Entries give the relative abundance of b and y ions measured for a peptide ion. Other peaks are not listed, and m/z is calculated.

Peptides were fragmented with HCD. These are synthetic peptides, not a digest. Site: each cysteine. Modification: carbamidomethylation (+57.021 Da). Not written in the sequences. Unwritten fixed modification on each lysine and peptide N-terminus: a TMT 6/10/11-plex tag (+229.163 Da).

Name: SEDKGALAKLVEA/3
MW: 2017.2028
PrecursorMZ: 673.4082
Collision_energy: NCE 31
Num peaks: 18
219.098 2 y(2)
317.202 7 b(1)
446.245 11 b(2)
459.768 17 b(4)^2
488.279 9 b(5)^2
523.798 26 b(6)^2
561.272 70 b(3)
580.340 33 b(7)^2
615.858 17 b(8)^2
729.476 100 y(10)^2
786.990 11 y(11)^2
788.508 7 y(5)
794.487 7 b(9)^2
851.029 2 b(10)^2
851.511 9 y(12)^2
859.545 13 y(6)
972.629 4 y(7)
1100.688 4 y(9)

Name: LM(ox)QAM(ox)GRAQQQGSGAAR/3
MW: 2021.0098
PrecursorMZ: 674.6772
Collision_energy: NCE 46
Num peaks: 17
175.119 100 y(1)
246.156 11 y(2)
317.193 7 y(3)
343.254 51 b(1)
374.215 21 y(4)
461.247 11 y(5)
490.290 11 b(2)
518.268 35 y(6)
565.295 1 y(11)^2
593.805 9 y(12)^2
618.348 6 b(3)
646.327 22 y(7)
689.385 4 b(4)
774.385 19 y(8)
781.392 1 b(12)^2
902.444 15 y(9)
973.481 22 y(10)

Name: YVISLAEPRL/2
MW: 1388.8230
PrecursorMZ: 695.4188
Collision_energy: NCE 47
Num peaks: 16
132.102 1 y(1)
288.203 4 y(2)
385.256 100 y(3)
393.234 88 b(1)
492.302 62 b(2)
514.298 2 y(4)
585.336 6 y(5)
605.386 34 b(3)
692.418 50 b(4)
698.420 2 y(6)
785.452 9 y(7)
805.502 13 b(5)
876.539 9 b(6)
898.536 4 y(8)
997.604 3 y(9)
1005.582 3 b(7)

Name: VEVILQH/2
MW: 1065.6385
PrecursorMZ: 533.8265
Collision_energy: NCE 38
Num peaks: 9
156.077 100 y(1)
284.135 4 y(2)
329.239 11 b(1)
397.219 5 y(3)
458.281 37 b(2)
557.350 88 b(3)
670.434 98 b(4)
783.518 46 b(5)
911.576 18 b(6)